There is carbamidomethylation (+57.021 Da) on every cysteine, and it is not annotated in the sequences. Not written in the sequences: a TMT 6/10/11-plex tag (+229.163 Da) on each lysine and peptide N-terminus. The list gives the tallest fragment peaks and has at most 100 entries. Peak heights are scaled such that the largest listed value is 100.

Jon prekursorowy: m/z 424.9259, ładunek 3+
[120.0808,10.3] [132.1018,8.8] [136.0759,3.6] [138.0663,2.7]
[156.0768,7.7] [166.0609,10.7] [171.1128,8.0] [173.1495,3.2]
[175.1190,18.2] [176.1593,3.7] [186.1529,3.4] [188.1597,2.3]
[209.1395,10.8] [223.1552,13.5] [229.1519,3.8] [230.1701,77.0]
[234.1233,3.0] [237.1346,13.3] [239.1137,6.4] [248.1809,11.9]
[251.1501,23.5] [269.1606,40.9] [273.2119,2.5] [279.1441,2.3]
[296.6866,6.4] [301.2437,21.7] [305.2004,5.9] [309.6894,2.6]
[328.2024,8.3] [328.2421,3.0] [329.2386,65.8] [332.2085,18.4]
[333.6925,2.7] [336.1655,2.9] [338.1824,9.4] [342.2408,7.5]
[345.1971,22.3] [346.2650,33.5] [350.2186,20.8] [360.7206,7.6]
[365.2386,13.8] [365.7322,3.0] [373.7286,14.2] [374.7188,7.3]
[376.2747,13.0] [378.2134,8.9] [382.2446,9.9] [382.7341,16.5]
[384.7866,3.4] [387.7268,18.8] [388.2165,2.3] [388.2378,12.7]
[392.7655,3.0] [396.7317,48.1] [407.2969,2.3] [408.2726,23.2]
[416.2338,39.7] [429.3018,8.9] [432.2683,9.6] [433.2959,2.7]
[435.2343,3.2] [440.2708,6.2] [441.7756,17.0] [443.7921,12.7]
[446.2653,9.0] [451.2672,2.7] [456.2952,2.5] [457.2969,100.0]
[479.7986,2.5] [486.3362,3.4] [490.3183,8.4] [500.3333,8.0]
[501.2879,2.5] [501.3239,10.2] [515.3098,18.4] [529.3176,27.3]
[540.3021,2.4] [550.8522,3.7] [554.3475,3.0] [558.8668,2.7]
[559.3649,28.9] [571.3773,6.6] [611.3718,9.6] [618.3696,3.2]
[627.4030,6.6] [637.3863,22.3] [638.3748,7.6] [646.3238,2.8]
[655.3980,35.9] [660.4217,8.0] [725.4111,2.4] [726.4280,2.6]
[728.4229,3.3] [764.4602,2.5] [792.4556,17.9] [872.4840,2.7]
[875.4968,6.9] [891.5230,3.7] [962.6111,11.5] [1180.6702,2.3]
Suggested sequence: VQPTHVIHL
Probability: 99%
Other possibilities: none in contention
PTMs: only the fixed ones; Chemical formula: C56[13C]4H98N15[15N]O14; Calculated mass: 1271.7553 Da; Precursor error: +0.5 ppm; Explained intensity: 48%; Backbone bonds with an ion: 8 of 8; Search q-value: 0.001; Peptide ends: one end was not made by the enzyme; Order taken from the database: none
Identified fragments: 132.1018: y1, 230.1701: whole tag, 251.1501: y2-18, 269.1606: y2, 301.2437: a1, 309.6894: y5^2, 329.2386: b1, 336.1655: internal PTH, 338.1824: internal THV, 350.2186: internal HVI, 382.2446: y3, 387.7268: b5-18^2, 388.2165: b5-17^2, 396.7317: b5^2, 429.3018: a2, 435.2343: internal PTHV, 440.2708: b2-17, 446.2653: b6^2, 451.2672: internal THVI, 457.2969: b2, 554.3475: b3, 618.3696: y5, 627.4030: a4, 637.3863: b4-18, 638.3748: b4-17, 655.3980: b4, 764.4602: a5, 792.4556: b5, 891.5230: b6

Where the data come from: Source organism: Homo sapiens. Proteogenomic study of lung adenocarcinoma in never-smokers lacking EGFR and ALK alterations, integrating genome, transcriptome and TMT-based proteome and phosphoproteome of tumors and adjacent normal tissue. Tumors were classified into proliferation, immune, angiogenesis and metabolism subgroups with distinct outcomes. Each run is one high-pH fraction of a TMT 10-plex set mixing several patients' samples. For digestion, trypsin was used. Instrument: Q Exactive; fragmentation: HCD.